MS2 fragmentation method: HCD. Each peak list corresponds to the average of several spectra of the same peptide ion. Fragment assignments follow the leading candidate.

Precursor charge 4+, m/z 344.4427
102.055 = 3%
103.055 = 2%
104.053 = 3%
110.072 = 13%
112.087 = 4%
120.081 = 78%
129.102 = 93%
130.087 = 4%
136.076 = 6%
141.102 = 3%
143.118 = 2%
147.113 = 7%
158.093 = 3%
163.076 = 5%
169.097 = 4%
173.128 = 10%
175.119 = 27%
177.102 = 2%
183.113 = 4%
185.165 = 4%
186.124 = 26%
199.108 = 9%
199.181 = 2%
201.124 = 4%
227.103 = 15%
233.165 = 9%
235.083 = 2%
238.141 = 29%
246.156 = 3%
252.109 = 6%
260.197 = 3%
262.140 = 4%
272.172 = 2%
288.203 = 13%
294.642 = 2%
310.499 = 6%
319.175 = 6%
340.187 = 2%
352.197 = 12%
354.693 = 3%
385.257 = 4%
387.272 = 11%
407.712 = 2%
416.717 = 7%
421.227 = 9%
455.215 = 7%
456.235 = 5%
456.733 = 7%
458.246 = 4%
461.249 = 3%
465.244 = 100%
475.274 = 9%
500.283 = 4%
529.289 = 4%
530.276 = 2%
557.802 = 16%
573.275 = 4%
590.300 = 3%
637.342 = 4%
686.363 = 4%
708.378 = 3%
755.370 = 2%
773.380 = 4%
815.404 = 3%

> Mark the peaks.
imm E	102.055
imm R-NH3	112.087
imm F	120.081
y1-NH3	158.093
y1	175.119
internal GK	186.124
internal PE-CO	199.108
internal PE	227.103
a2	233.165
y4²⁺	238.141
b5²⁺	272.172
y8³⁺	310.499
precursor-NH3⁴⁺	340.187
y6²⁺	352.197
y7-H2O²⁺	407.712
y7²⁺	416.717
y11³⁺	421.227
internal PEID	455.215
y8-H2O²⁺	456.235
y8-NH3²⁺	456.733
y4-NH3	458.246
y8²⁺	465.244
y4	475.274
y9²⁺	529.289
y10²⁺	557.802
y5-NH3	573.275
y5	590.300
y6-NH3	686.363
y7-NH3	815.404

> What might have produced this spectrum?
1. LFGKPEIDGSRR, probability 99%

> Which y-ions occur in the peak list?
y1, y4, y5, y6, y7, y8, y9, y10 and y11.